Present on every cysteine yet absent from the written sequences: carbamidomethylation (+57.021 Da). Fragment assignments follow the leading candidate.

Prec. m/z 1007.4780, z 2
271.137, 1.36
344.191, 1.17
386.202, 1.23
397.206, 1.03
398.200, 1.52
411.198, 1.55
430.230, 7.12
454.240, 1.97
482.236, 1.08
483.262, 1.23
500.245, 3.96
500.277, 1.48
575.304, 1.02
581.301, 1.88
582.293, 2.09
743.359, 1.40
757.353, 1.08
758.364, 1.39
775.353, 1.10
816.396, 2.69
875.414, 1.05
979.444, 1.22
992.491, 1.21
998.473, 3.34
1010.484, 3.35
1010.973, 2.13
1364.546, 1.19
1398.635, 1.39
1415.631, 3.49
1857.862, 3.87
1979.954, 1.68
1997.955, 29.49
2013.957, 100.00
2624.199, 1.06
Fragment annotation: -
Proposed peptides: unassigned

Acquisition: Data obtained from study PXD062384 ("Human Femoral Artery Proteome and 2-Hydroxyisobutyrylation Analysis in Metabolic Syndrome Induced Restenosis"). The origin of the sample is Homo sapiens. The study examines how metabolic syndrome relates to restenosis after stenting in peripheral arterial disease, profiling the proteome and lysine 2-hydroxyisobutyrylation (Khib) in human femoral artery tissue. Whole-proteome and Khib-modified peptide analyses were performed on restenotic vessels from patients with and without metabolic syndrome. Digestion of the proteins employed trypsin. Instrument | timsTOF Pro. Charge deconvolution was applied to those fragments whose charge was readable.